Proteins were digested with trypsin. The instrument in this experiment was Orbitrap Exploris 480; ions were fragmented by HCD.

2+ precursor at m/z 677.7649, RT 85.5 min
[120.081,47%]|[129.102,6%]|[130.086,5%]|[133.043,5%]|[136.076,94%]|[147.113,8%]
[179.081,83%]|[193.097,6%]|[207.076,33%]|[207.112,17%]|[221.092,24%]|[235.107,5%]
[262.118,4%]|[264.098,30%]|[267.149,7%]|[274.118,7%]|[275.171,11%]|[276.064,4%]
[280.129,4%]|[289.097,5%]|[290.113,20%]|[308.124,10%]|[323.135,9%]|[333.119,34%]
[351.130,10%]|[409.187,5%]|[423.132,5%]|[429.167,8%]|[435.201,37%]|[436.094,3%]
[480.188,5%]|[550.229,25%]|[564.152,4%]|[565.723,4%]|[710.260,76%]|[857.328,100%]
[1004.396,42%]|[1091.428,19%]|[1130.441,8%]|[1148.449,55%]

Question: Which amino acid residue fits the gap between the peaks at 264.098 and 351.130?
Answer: The step is 87.032; serine (S) has residue mass 87.032 and matches it.

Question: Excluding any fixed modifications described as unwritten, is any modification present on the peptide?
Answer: Yes, modified as follows: carbamylation on the N-terminus, carbamidomethylation on C6 and carbamidomethylation on C8.

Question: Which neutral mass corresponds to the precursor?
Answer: With 1.00728 as the proton mass, (m/z − 1.00728) × 2 = 1353.515 Da.

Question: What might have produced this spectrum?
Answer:
- (+43.01)-YGSFFC(+57.02)DC(+57.02)GAK [0.85]

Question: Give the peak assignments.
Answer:
  120.081 Imm-F
  129.102 y1-18
  130.086 y1-17
  133.043 Imm-C(cam)
  136.076 Imm-Y
  147.113 y1
  179.081 a1
  207.076 b1
  207.112 int(SF-28)
  235.107 int(SF)
  264.098 b2
  275.171 y3
  276.064 int(C(+57.02)D)
  289.097 int(C(+57.02)GA)
  323.135 a3
  333.119 b3-18
  351.130 b3
  423.132 int(FC(+57.02)D)
  429.167 y7^2
  435.201 y4
  436.094 int(C(+57.02)DC(+57.02))
  480.188 b4-18
  550.229 y5
  565.723 y10-18^2
  710.260 y6
  857.328 y7
  1004.396 y8
  1091.428 y9
  1130.441 y10-18
  1148.449 y10